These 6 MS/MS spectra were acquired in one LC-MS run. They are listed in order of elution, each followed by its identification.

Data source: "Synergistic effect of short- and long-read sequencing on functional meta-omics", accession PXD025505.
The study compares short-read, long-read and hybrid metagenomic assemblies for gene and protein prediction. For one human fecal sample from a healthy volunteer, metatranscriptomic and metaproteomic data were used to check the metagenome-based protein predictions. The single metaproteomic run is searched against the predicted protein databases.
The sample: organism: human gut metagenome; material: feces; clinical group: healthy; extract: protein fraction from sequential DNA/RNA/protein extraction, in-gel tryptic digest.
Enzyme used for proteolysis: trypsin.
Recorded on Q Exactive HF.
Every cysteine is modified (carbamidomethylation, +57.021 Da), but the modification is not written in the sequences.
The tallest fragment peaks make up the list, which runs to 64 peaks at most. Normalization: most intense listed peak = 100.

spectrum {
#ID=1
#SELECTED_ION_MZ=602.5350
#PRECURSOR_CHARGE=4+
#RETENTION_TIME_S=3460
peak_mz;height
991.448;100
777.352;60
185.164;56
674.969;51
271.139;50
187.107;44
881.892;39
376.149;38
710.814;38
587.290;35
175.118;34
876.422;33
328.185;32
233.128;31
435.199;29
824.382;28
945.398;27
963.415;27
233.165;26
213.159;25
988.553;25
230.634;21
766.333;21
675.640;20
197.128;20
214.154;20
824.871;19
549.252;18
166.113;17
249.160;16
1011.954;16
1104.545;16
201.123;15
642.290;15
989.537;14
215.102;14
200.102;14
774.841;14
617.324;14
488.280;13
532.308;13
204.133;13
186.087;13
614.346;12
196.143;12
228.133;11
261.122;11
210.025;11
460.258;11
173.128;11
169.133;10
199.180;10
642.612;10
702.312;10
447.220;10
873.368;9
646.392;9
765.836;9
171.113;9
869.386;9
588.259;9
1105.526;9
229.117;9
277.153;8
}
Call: AAQLPYDVQHADIDYMDERR with an M+1 precursor
Certainty: secure, 99%
Matched intensity: 38%; Backbone bonds with an ion: 13 of 19; Neutral mass: 2406.111 Da (M+1 peak)
Interpreted peaks:
y2^2	166.113
y1	175.118
y3^2	230.634
b3	271.139
internal PYD	376.149
y6^2	435.199
y3	460.258
y8^2	549.252
y14^3	588.259
y10^2	642.290
y15^3	642.612
y16^3	674.969
y11-NH3^2	702.312
y11^2	710.814
y12-H2O^2	765.836
y12-NH3^2	766.333
y12^2	774.841
y13^2	824.382
y6	869.386
y14-NH3^2	873.368
y14^2	881.892
y15^2	963.415
y16^2	1011.954
b10-H2O	1105.526

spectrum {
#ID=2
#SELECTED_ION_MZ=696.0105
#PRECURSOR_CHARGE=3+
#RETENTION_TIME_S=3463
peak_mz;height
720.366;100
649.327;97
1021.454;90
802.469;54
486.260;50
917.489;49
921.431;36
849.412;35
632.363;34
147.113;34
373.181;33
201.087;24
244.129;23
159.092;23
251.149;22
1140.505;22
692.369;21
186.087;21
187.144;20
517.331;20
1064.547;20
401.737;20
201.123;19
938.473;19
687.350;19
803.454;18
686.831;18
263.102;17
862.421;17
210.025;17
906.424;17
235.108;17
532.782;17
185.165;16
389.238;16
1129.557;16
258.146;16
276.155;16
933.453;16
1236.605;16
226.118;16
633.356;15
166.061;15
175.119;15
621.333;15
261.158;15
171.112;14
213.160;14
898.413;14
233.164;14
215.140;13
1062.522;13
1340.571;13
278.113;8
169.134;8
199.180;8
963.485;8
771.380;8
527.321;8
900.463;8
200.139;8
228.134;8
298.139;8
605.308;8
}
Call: RTDLYAEGDFDGIDKLEK with an M+1 precursor
Certainty: secure, 99%
Matched intensity: 62%; Backbone bonds with an ion: 15 of 17; Neutral mass: 2085.010 Da (M+1 peak)
Interpreted peaks:
y1	147.113
internal GI	171.112
internal AE	201.087
internal YA	235.108
internal DK	244.129
y2-H2O	258.146
internal DF	263.102
y2	276.155
b3	373.181
y3	389.238
y7^2	401.737
b4	486.260
y4	517.331
y9^2	532.782
a5	621.333
y5	632.363
b5	649.327
a6	692.369
b6	720.366
y7	802.469
b7	849.412
y8-NH3	900.463
b8	906.424
y8	917.489
b9	1021.454
y9	1064.547
y11	1236.605
b12	1340.571

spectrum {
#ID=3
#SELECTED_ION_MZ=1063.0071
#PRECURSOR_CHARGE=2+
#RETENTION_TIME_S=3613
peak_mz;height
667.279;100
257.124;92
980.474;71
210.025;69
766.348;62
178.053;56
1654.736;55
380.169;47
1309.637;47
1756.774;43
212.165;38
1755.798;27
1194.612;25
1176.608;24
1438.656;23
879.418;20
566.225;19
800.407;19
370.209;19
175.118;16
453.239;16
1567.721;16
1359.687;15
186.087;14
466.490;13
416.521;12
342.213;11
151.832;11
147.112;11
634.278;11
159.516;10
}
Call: AGQLTSEEDTLTLVTADHSH
Certainty: secure, 99%
Matched intensity: 69%; Backbone bonds with an ion: 13 of 19; Neutral mass: 2124.000 Da
Interpreted peaks:
internal GQ	186.087
b3	257.124
a4	342.213
b4	370.209
y3	380.169
b5-H2O	453.239
y5	566.225
y6	667.279
y7	766.348
y8	879.418
y9	980.474
y11-H2O	1176.608
y11	1194.612
y12	1309.637
b13	1359.687
y13	1438.656
y14	1567.721
y15	1654.736
y16	1755.798

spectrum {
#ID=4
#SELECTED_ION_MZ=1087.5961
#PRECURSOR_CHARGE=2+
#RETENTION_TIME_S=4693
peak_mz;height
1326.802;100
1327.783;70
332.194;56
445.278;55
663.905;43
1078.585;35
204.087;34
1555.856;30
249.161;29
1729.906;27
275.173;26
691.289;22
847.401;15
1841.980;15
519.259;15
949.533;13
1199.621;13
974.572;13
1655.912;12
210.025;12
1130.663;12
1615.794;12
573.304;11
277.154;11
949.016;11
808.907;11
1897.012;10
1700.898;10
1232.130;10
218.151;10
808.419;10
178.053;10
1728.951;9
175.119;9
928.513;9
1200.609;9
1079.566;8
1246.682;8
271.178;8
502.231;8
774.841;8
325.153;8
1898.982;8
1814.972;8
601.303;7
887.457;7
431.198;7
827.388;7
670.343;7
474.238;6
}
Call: YLGNAVNDPVRPFTAILGGAK with an M+1 precursor
Certainty: secure, 99%
Matched intensity: 61%; Backbone bonds with an ion: 11 of 20; Neutral mass: 2173.178 Da (M+1 peak)
Interpreted peaks:
y2	218.151
a2	249.161
y3	275.173
b2	277.154
y4	332.194
b4-NH3	431.198
y5	445.278
b5-NH3	502.231
b5	519.259
b6-NH3	601.303
y13^2	663.905
b15^2	808.419
b8	847.401
y19^2	949.016
y10	974.572
parent-NH3^2	1078.585
y11	1130.663
b11	1199.621
y13	1326.802
y15	1555.856
b15	1615.794
b17	1841.980
y19	1897.012
b18	1898.982

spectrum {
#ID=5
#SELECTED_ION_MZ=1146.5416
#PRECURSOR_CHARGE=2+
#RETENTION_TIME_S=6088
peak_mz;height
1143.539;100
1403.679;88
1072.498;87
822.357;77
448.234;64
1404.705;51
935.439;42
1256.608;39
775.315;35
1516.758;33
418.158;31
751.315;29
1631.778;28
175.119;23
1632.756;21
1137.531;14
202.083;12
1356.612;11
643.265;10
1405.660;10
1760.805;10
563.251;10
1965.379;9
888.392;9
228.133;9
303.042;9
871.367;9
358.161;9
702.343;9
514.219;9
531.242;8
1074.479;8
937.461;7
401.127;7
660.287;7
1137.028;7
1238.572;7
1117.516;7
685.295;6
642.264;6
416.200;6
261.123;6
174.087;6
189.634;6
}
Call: NSTDLEDIFIAHIAGMDAMAR with an M+1 precursor
Certainty: secure, 99%
Matched intensity: 82%; Backbone bonds with an ion: 15 of 20; Neutral mass: 2291.069 Da (M+1 peak)
Interpreted peaks:
a2	174.087
y1	175.119
b2	202.083
internal DLE	358.161
b4-NH3	401.127
b4	418.158
y4	448.234
b5-NH3	514.219
b5	531.242
y5	563.251
b6-H2O	642.264
b6-NH3	643.265
b6	660.287
y13^2	702.343
y7	751.315
b7	775.315
y8	822.357
b8-NH3	871.367
b8	888.392
y9	935.439
y17^2	937.461
y10	1072.498
parent-H2O^2	1137.028
parent-NH3^2	1137.531
y11	1143.539
y12	1256.608
y13	1403.679
y14	1516.758
y15	1631.778

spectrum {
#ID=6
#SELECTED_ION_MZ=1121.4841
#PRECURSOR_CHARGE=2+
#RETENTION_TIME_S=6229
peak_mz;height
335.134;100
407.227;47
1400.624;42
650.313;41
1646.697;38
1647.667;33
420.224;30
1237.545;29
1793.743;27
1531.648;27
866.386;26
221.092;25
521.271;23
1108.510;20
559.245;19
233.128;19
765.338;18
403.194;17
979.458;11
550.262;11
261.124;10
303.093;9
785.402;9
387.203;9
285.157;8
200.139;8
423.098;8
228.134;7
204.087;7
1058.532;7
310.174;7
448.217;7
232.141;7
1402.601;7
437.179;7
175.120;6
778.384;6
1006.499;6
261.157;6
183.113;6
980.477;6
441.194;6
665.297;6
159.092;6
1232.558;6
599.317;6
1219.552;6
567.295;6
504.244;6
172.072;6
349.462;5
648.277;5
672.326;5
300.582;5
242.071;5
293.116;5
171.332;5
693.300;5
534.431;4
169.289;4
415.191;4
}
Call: YGNLFDMYEEITDENPYK with an M+1 precursor
Certainty: secure, 99%
Matched intensity: 69%; Backbone bonds with an ion: 15 of 17; Neutral mass: 2240.954 Da (M+1 peak)
Interpreted peaks:
internal GN	172.072
internal NL-CO	200.139
b2	221.092
internal NL	228.134
internal PY-CO	233.128
internal PY	261.124
internal LF	261.157
internal GNL	285.157
y2	310.174
b3	335.134
y3	407.227
a4	420.224
b4	448.217
y4-NH3	504.244
y4	521.271
y5	650.313
b6-NH3	693.300
y6	765.338
y7	866.386
y8	979.458
y9	1108.510
y10-H2O	1219.552
y10	1237.545
y11	1400.624
y12	1531.648
y13	1646.697
y14	1793.743